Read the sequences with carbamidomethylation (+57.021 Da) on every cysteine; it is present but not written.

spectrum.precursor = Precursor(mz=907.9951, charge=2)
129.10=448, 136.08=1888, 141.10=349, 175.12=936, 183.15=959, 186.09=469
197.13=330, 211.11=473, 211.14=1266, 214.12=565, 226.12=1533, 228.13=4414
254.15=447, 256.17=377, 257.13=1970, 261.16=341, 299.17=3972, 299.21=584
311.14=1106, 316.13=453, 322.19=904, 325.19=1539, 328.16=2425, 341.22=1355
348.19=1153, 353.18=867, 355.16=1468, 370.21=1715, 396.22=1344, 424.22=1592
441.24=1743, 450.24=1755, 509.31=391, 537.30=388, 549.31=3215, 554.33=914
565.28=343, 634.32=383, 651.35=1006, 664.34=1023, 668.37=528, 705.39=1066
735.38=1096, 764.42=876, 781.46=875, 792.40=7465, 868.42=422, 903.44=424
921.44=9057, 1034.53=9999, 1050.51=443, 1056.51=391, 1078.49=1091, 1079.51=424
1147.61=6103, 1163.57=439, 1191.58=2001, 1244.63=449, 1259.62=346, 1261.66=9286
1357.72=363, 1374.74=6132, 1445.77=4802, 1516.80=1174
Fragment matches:
175.12: y1 +R
322.19: y2 +F
450.24: y3 +Q
549.31: y4 +V
664.34: y5 +D
735.38: y6 +A
792.40: y7 +G
921.44: y8 +E
1034.53: y9 +L
1147.61: y10 +L
1261.66: y11 +N
1374.74: y12 +L
1445.77: y13 +A
1516.80: y14 +A
228.13: b2 +LN
299.17: b3 +A
370.21: b4 +A
441.24: b5 +A
554.33: b6 +L
668.37: b7 +N
781.46: b8 +L
903.44: y8-H2O
1244.63: y11-NH3
1357.72: y12-NH3
211.11: b2-NH3
353.18: b4-NH3
424.22: b5-NH3
537.30: b6-NH3
651.35: b7-NH3
764.42: b8-NH3
186.09: int. NA
214.12: int. AAA
256.17: int. AAL
257.13: int. NAA
328.16: int. NAAA
341.22: int. LNL
Leading candidate: LNAAALNLLEGADVQFR - confident, 99%
PTMs: none
Monoisotopic mass: 1813.9686 Da
Error: +3.9 ppm
Matched intensity: 80%
Measured neutral mass: 1813.976 Da

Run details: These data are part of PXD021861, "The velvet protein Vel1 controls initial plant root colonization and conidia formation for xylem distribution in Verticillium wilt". The sample is from Verticillium dahliae JR2. Mycelium grown 72 h in potato dextrose medium; lysate GFP-Trap pull-down, glycine elution, chloroform-methanol precipitation, RapiGest, trypsin digestion, StageTip cleanup; nanoLC on PepMap C18 50 cm column, Q Exactive HF, HCD, label-free quantification. Conditions of this sample: strain: JR2; material: mycelium; medium: potato dextrose medium; time: 72 h growth; extract: GFP-Trap affinity pull-down. Peptides were produced with trypsin as the protease. Spectra from Q Exactive HF. Fragments with a clear isotope pattern were recalculated as singly charged ions.